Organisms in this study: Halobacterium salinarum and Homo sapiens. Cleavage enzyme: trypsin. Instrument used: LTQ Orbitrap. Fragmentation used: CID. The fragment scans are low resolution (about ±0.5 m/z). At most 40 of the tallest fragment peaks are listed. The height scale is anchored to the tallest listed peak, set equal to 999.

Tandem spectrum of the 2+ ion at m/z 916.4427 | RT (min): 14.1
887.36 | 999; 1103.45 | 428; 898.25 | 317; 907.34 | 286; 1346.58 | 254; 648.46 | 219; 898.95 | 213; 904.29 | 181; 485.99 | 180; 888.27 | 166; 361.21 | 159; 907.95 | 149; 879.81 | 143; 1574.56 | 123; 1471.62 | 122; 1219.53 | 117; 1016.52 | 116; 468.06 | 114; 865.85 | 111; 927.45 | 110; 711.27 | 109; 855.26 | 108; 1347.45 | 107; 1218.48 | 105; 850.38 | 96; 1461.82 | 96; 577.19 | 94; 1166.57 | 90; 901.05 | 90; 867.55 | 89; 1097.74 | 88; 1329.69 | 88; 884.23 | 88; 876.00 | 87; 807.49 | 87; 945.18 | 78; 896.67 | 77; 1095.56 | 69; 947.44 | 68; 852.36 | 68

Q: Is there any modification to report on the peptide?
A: Modifications to report: none.

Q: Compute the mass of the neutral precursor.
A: Subtract 1.00728 from the m/z and multiply the result by 2: 1830.871 Da.

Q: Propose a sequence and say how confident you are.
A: EKLDQDSEPAAATDVSR
Posterior probability: 0.90

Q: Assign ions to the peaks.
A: y9 887.36, y11 1103.45, p-H2O 2+ 907.34, y13 1346.58, y6 648.46, y9 13C 888.27, y3 361.21, y15 1574.56, b14 1471.62, y10 1016.52, b4-H2O 468.06, b6-H2O 711.27, y13 13C 1347.45, y12 1218.48, y5 577.19, b11-H2O 1166.57, b8 945.18, b10-H2O 1095.56, y16 2+ 852.36

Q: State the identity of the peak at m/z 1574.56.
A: m/z 1574.56 = y15; the last 15 residues (LDQDSEPAAATDVSR), charge 1+.

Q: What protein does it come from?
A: Proteasome-activating nucleotidase 1 (pan1, Q9HRW6, Halobacterium salinarum), residues 387 to 403.

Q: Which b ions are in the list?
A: b8 and b14.